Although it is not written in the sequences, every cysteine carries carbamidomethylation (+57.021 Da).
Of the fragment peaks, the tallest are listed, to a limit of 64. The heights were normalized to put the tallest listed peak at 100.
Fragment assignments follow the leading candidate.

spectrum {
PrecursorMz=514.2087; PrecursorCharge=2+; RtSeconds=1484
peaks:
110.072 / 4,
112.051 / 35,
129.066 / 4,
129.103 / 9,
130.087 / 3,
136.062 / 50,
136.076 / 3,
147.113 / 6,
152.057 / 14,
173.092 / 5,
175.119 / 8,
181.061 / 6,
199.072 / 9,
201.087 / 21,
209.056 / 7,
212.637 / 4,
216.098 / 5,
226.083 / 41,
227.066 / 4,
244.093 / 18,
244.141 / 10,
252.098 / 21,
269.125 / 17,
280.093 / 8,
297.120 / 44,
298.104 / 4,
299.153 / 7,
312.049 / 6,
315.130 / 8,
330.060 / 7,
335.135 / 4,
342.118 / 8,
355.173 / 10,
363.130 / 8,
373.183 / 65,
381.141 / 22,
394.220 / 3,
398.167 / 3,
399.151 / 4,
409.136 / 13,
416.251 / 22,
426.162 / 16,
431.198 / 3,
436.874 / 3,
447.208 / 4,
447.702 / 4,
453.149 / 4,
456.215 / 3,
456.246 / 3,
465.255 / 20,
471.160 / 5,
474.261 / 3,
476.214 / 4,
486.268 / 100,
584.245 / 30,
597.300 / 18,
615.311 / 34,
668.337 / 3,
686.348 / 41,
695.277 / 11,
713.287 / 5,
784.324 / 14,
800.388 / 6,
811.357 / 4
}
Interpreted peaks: 173.092 (internal AE-CO), 175.119 (y1), 201.087 (internal AE), 216.098 (a2), 226.083 (b2-H2O), 227.066 (b2-NH3), 244.093 (b2), 244.141 (y2-H3PO4), 297.120 (b3-H2O), 298.104 (b3-NH3), 315.130 (b3), 342.118 (y2), 373.183 (y3-H3PO4), 426.162 (b4-H2O), 453.149 (y3-H2O), 471.160 (y3), 486.268 (y4-H3PO4), 584.245 (y4), 615.311 (y5-H3PO4), 686.348 (y6-H3PO4), 695.277 (y5-H2O), 713.287 (y5), 784.324 (y6), 800.388 (y7-H3PO4)
Top candidate: ENAELES(ph)R (near certain, 99%)
Theoretical neutral mass: 1026.4019 Da | Mass error: +0.9 ppm | Explained intensity: 57% | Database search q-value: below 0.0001 | Order not fixed by the main ion series: E1-N2

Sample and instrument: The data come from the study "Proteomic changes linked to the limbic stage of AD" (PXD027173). Species: Homo sapiens. Experimental condition: material: brain tissue, entorhinal cortex; clinical group: Alzheimer's disease (Braak stage III-IV); extract: Fe(III)-IMAC phosphopeptide enrichment. The proteins were cleaved with trypsin. Fragmentation by HCD; spectra measured on Q Exactive HF.